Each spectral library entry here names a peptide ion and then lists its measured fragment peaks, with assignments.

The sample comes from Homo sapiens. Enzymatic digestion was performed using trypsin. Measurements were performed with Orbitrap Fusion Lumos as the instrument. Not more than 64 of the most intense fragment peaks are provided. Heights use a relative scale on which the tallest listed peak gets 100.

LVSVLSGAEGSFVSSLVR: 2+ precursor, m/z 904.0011
101.0713  13.3%
102.0551  13.4% <E immonium>
110.0717  15.1%
120.0810  23.3% <F immonium>
129.1032  30.8%
130.0865  10.9%
136.0758  26.4%
147.1130  22.9%
159.1139  11.9% <VS-CO internal>
175.1201  71.5% <y1>
183.1133  9.9% <LS-H2O internal>
185.1652  28.4% <a2>
187.1076  18.3% <VS internal>
199.1808  18.0%
200.1409  61.6%
201.1237  15.0% <LS internal>
213.1607  40.4% <b2>
215.1407  9.9%
216.0996  15.8% <SGA internal>
227.1031  12.3%
227.1764  38.5%
228.1354  39.1%
249.1614  12.4%
268.1657  10.7%
274.1882  22.5% <y2>
277.1550  10.2%
282.1832  47.8% <b3-H2O>
300.1946  32.6% <b3>
326.1737  12.8%
340.2599  15.9%
357.1786  20.7%
381.2513  27.6% <b4-H2O>
383.1556  16.3%
387.2713  12.6% <y3>
440.2162  23.4%
458.2257  19.6%
483.1870  17.3%
497.1998  28.6%
561.3389  29.2% <y5>
630.2460  11.3%
644.2672  10.5%
761.3921  14.9%
807.4766  10.3% <y7>
829.4066  33.5%
872.4549  11.5%
951.5336  39.7% <y9>
1055.6121  12.2%
1080.5699  31.1% <y10>
1081.5601  15.7%
1123.5551  22.1%
1151.6030  14.8% <y11>
1152.6030  19.3% <y11 isotope>
1169.6300  12.9%
1198.6370  9.8%
1208.6340  59.4% <y12>
1236.6429  30.3%
1283.6840  15.4%
1284.6890  15.4%
1295.6650  100.0% <y13>
1354.7180  18.6%
1408.7590  50.9% <y14>
1409.7440  22.2%
1450.7720  16.0%
1580.8190  10.8%
P(correct): 99%